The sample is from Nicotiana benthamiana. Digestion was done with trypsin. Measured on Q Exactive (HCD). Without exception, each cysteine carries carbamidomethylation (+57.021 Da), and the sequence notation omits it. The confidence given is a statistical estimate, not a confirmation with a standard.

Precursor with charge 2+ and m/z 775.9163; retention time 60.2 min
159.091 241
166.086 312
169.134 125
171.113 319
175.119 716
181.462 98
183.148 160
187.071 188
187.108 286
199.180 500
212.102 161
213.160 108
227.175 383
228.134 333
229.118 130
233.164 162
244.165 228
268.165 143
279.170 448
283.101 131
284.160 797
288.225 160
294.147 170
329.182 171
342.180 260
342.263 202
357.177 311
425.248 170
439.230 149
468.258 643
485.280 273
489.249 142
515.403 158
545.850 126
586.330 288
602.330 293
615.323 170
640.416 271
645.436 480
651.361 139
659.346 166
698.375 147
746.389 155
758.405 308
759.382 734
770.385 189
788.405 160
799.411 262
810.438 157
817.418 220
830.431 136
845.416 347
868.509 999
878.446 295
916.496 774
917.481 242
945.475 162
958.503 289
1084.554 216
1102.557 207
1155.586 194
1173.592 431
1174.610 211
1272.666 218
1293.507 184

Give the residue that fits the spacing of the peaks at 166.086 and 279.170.
The two peaks differ by 113.084; this matches leucine or isoleucine (L/I), residue mass 113.084.

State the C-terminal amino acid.
Phenylalanine (F)

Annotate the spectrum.
166.086,y1
279.170,y2
171.113,b2
228.134,b3
357.177,b4
845.416,b8
958.503,b9
1102.557,b11
1173.592,b12
1272.666,b13
1084.554,b11-H2O
1155.586,b12-H2O
329.182,a4
817.418,a8
342.180,internal-PPF
489.249,internal-PPFF
602.330,internal-PPFFL

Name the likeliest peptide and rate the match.
* AVGEPPFFLGSAVLF: 99%

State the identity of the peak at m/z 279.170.
The signal at m/z 279.170 corresponds to y2, namely the last 2 residues (LF), charge 1+.

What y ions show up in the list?
y1 and y2.

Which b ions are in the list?
b2, b3, b4, b8, b9, b11, b12 and b13.